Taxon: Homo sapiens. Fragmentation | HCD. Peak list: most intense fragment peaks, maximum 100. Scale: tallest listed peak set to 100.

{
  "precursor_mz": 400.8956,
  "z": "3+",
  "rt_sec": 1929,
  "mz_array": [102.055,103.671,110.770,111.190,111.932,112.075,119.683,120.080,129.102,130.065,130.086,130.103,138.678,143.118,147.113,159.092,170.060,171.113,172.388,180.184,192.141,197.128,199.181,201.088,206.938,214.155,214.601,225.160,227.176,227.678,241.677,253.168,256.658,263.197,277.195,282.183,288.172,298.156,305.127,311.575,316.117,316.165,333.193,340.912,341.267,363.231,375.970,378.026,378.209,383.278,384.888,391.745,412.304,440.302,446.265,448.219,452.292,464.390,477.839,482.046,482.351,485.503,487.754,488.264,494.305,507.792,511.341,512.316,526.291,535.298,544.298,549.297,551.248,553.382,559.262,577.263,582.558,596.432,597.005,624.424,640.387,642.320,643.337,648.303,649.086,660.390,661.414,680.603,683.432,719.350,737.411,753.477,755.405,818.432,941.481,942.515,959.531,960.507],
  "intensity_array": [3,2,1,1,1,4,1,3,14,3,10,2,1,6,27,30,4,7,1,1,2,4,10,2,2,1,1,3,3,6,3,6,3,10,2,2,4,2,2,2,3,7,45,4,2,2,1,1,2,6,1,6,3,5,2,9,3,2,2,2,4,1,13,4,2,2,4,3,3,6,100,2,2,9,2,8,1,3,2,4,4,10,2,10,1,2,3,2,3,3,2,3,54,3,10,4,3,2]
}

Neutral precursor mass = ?
1199.665 Da [(m/z − 1.00728) × 3].

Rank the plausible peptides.
#1 ILRVAAEDWK	99%

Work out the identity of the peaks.
imm E: 102.055
y1-H2O: 129.102
y1-NH3: 130.086
internal VA-CO: 143.118
y1: 147.113
imm W: 159.092
internal VA: 171.113
b3++: 192.141
a2: 199.181
internal AE: 201.088
b2: 227.176
b4++: 241.677
b5++: 277.195
internal AED: 316.117
y2-NH3: 316.165
y2: 333.193
b3: 383.278
internal LRVA: 440.302
y3: 448.219
b4: 482.351
y8++: 487.754
y9-H2O++: 535.298
y9++: 544.298
b5: 553.382
y4: 577.263
b6: 624.424
y5: 648.303

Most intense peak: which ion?
For m/z 544.298, the assignment is y9++: the last 9 residues (LRVAAEDWK), charge 2+.

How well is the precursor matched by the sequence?
From the calculated m/z, 400.8960, an error of -1.1 ppm follows.